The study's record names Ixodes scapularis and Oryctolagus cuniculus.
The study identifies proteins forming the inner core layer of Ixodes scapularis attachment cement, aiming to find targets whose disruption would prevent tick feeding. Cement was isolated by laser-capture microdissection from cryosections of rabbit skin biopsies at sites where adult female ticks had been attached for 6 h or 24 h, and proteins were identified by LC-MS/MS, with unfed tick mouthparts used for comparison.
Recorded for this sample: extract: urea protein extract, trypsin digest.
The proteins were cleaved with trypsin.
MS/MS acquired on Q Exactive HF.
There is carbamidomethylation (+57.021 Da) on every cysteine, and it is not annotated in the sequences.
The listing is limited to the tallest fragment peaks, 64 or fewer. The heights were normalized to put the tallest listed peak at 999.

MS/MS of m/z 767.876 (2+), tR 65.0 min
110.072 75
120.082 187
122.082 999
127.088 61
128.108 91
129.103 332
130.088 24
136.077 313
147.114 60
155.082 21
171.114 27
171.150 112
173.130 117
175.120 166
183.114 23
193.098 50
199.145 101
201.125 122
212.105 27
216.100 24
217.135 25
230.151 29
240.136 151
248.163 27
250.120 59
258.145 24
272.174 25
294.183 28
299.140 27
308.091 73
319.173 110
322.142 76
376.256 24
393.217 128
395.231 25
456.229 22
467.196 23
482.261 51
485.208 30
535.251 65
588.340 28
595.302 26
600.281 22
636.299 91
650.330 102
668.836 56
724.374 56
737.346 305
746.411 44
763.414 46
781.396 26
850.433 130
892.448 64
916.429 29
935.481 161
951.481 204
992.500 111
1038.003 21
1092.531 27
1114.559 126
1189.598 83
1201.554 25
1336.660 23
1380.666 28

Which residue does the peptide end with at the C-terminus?
Arginine, written R.

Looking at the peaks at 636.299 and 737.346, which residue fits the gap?
The residue matching the gap of 101.047 is threonine (T), residue mass 101.048.

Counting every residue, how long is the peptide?
Number of residues: 14.

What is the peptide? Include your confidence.
VTGYYTITTSEGSR
How sure: 99%

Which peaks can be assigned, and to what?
[(175.120, "y1"), (319.173, "y3"), (535.251, "y5"), (636.299, "y6"), (737.346, "y7"), (850.433, "y8"), (951.481, "y9"), (201.125, "b2"), (258.145, "b3"), (183.114, "b2-H2O"), (240.136, "b3-H2O"), (173.130, "a2"), (230.151, "a3"), (322.142, "internal TGY"), (485.208, "internal TGYY"), (136.077, "imm. Y")]

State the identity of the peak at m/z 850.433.
The ion y8 gives the peak at m/z 850.433; it corresponds to the last 8 residues (ITTSEGSR), charge 1+.

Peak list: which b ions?
b2 and b3.

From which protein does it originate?
Cuticular protein, putative (8028330, B7PDK2, Ixodes scapularis), residues 75 to 88.